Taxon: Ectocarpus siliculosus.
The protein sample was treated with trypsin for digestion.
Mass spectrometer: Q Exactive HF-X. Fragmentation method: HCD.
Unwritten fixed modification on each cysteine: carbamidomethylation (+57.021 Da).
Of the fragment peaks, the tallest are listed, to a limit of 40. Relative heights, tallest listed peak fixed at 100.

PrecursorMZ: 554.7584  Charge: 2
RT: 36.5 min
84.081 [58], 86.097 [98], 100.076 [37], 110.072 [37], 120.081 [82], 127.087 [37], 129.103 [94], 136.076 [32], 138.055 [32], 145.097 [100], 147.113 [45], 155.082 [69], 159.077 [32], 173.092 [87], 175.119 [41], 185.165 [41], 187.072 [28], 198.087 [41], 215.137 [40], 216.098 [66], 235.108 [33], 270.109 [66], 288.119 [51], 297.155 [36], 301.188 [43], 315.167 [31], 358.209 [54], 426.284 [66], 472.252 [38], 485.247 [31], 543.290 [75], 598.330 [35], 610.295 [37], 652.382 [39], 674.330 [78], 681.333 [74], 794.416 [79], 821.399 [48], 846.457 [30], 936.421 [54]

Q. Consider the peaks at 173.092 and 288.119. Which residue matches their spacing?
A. The two peaks differ by 115.027; this matches aspartate (D), residue mass 115.027.

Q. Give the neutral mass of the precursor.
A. Multiplying (m/z − 1.00728) by 2 gives a neutral mass of 1107.502 Da.

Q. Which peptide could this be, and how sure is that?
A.
#1 ATDFMANGPGK | 0.99

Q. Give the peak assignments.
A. 84.081 immonium K-NH3 | 120.081 immonium F | 129.103 y(1)-H2O | 145.097 a(2) | 147.113 y(1) | 155.082 b(2)-H2O | 173.092 b(2) | 270.109 b(3)-H2O | 288.119 b(3) | 301.188 y(3) | 358.209 y(4) | 472.252 y(5) | 543.290 y(6) | 674.330 y(7) | 821.399 y(8) | 936.421 y(9)

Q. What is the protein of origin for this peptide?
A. Isocitrate dehydrogenase [NADP] (Esi_0048_0101, D7G2Q2), residues 183 to 193.

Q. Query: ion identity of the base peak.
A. m/z 145.097 is assigned as a(2), that is, the first 2 residues (AT), charge 1+, minus CO.